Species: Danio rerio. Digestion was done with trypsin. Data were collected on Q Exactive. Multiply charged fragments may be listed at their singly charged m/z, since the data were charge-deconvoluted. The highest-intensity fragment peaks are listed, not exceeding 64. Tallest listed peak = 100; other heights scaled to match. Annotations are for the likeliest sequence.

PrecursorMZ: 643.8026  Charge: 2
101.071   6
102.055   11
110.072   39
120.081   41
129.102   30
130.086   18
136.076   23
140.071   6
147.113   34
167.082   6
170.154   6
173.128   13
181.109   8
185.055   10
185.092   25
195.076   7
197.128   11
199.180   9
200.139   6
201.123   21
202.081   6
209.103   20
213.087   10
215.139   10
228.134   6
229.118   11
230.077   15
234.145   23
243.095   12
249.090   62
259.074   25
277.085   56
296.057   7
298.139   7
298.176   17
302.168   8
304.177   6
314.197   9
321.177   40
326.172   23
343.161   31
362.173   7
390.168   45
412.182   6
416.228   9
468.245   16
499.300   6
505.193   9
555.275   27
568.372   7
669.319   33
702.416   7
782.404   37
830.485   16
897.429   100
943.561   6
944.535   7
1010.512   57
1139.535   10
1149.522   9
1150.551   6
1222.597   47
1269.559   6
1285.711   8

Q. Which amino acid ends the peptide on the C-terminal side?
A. Residue: lysine (K).

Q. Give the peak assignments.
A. 147.113 (y1+ +K), 234.145 (y2+ +S), 321.177 (y3+ +S), 468.245 (y4+ +F), 555.275 (y5+ +S), 669.319 (y6+ +N), 782.404 (y7+ +L), 897.429 (y8+ +D), 1010.512 (y9+ +I), 277.085 (b2+ +M(ox)E), 390.168 (b3+ +I), 505.193 (b4+ +D), 129.102 (y1-H2O+), 130.086 (y1-NH3+), 213.087 (b2-CH4SO+), 259.074 (b2-H2O+), 326.172 (b3-CH4SO+), 249.090 (a2+), 362.173 (a3+), 200.139 (LN-CO internal), 201.123 (ID-CO internal), 202.081 (NS internal), 228.134 (LN internal), 229.118 (ID internal), 343.161 (DLN internal), 102.055 (imm. E), 120.081 (imm. F)

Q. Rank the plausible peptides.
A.
* M(ox)EIDLNSFSSK [0.99]

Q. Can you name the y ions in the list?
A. y1, y2, y3, y4, y5, y6, y7, y8 and y9.

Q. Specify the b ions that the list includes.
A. b2, b3 and b4.

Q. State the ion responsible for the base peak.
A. m/z 897.429 represents y8+, namely the last 8 residues (DLNSFSSK), charge 1+.

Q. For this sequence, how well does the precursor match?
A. The theoretical value, m/z 643.8003, yields a relative error of +3.6 ppm.